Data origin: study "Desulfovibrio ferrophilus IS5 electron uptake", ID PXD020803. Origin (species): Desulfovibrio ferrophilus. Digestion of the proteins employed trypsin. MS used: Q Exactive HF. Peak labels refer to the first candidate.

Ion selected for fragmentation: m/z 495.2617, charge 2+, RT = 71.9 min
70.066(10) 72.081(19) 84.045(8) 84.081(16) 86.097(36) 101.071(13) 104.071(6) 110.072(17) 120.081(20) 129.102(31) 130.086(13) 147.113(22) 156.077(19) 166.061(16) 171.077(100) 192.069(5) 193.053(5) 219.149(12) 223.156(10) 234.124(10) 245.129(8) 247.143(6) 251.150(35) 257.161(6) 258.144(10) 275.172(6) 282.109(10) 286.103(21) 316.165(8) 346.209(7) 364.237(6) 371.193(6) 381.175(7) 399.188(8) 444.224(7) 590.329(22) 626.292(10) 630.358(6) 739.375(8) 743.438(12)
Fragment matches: 156.077: y(1); 626.292: y(7); 739.375: y(8); 251.150: b(2); 364.237: b(3); 223.156: a(2); 84.045: imm(E-H2O); 86.097: imm(L/I); 110.072: imm(H)
Putative IDs:
1) LHLAEAAGAH | 55%
2) something else | 45%